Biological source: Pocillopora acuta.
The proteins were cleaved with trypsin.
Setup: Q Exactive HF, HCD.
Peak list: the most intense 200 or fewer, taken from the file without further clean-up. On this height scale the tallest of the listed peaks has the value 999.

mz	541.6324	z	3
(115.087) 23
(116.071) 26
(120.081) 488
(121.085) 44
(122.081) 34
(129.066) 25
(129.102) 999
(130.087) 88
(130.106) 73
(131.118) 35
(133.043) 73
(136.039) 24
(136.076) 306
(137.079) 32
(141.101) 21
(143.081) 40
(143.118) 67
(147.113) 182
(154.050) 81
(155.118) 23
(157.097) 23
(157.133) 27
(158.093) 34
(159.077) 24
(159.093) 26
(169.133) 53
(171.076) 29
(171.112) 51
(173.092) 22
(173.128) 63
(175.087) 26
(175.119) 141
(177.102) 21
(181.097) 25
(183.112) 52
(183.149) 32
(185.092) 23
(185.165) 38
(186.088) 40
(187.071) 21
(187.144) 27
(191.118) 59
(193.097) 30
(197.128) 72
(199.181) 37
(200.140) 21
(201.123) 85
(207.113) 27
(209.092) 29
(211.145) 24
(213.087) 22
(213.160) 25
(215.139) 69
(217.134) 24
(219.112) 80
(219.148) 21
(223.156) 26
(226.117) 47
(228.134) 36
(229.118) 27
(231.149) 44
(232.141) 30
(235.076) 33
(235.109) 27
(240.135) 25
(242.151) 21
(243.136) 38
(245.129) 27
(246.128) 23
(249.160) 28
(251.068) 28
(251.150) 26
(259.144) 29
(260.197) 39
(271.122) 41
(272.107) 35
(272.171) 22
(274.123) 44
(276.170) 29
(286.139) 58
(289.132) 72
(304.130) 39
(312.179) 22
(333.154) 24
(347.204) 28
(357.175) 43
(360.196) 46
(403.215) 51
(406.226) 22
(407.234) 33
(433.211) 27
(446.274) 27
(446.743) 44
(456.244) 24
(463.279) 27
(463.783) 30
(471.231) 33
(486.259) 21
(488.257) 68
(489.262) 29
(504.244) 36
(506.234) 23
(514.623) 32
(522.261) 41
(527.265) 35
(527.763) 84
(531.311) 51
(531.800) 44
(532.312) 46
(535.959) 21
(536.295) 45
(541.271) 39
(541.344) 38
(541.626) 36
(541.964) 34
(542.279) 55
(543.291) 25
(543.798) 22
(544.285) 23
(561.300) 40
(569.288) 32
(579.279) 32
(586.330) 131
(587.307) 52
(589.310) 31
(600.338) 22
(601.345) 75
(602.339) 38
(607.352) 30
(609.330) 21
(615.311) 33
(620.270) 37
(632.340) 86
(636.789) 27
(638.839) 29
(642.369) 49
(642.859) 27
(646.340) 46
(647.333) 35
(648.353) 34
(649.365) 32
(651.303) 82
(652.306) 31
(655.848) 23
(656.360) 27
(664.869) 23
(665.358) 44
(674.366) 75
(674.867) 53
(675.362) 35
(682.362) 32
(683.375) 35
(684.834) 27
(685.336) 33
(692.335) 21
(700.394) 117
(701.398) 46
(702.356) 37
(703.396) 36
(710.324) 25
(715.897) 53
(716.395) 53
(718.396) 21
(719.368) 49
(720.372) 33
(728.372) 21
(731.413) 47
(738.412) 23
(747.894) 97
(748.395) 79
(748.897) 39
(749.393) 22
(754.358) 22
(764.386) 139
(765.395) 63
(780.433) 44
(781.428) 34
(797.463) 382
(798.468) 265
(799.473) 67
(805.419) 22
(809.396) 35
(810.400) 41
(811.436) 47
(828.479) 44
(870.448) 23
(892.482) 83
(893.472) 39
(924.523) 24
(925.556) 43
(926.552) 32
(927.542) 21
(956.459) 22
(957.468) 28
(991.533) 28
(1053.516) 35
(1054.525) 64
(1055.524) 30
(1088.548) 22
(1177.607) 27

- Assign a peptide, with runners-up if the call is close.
  1. KFAVDAVKLEDM[+15.9949]IK [secure]

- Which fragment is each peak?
  129.10,y1-H2O
120.08,immonium F
147.11,y1
764.39,y6
747.89,y13^2
130.09,y1-NH3
632.34,b6
892.48,y7
651.30,y5
748.40,y13^2 M+1
674.37,y12^2
130.11,y1-H2O M+1
765.40,y6 M+1
286.14,int. AVD
716.40,y13-CH4SO^2 M+1
674.87,y12^2 M+1
715.90,y13-CH4SO^2
587.31,y5-CH4SO
642.37,y12-CH4SO^2
731.41,b7
828.48,y7-CH4SO
121.09,immonium F M+1
665.36,y12-H2O^2
446.74,y7^2
531.80,y9^2
357.18,int. AVDA
522.26,y4
561.30,b5
260.20,y2
748.90,y13^2 M+2
504.24,y4-H2O
615.31,b6-NH3
407.23,y3
682.36,b12^2
589.31,y10^2
652.31,y5 M+1
259.14,b2-NH3
638.84,y11^2
276.17,b2
347.20,b3
991.53,y8
446.27,b4
433.21,int. FAVD
1177.61,y10
543.29,b5-H2O
544.29,b5-NH3
749.39,y13^2 M+3
486.26,int. KLED
535.96,precursor-NH3^3

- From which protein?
  Transaldolase (pdam_00006654, A0A3M6TKN8, Pocillopora damicornis), residues 303 to 316 (not unique: other genes encoding it, 1).

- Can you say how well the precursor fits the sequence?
  The mass error is +0.3 ppm, as the calculated m/z is 541.6323.

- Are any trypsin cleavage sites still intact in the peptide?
  Number missed: 2, directly after K1 and K8.

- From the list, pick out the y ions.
  y1, y2, y3, y4, y5, y6, y7, y8, y9, y10, y11, y12 and y13.